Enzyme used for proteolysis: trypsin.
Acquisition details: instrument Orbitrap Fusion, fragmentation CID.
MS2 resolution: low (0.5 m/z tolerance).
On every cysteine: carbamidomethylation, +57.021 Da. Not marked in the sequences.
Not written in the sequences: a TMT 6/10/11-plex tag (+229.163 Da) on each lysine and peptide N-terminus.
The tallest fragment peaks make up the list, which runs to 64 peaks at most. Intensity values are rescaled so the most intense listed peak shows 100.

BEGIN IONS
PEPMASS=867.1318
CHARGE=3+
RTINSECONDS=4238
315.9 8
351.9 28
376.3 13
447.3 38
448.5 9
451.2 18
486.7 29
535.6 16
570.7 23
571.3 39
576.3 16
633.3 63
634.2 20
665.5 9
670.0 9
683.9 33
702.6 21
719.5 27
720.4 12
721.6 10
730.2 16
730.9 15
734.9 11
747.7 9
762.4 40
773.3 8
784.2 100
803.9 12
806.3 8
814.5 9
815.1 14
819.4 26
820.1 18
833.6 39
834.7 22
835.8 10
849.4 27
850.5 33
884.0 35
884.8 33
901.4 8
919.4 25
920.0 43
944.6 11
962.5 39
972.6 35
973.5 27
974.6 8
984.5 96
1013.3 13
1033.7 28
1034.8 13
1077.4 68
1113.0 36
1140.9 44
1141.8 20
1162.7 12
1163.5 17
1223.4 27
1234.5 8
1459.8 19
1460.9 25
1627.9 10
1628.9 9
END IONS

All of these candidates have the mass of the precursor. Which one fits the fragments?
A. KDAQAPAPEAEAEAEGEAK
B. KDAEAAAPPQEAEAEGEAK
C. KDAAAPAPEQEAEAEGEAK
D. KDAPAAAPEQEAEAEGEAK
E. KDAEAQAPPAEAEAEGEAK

The answer is A, KDAQAPAPEAEAEAEGEAK. In terms of matched b and y ions, the counts are 32 for A, 22 for B, 20 for C, 20 for D and 24 for E.

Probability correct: 0.99
Labelled peaks: b2++ at 351.9, y1 at 376.3, y2 at 447.3, y2 isotope at 448.5, b4++ at 451.2, b5++ at 486.7, b6++ at 535.6, b7++ at 571.3, y3 at 576.3, y4 at 633.3, y4 isotope at 634.2, b9++ at 683.9, b2 at 702.6, b10++ at 719.5, y12++ at 730.2, y5 at 762.4, b11++ at 784.2, y14-NH3++ at 806.3, y14++ at 814.5, b12++ at 819.4, y6 at 833.6, y6 isotope at 834.7, b13++ at 884.0, b14++ at 919.4, y7-H2O or a5 at 944.6, y7 at 962.5, b5 at 972.6, b5 isotope at 973.5, b15++ at 984.5, y8 at 1033.7, y8 isotope at 1034.8, b17++ at 1077.4, b18++ at 1113.0, b7 at 1140.9, b7 isotope at 1141.8, y9 at 1162.7, y12 at 1459.8, y14 at 1627.9, y14 isotope at 1628.9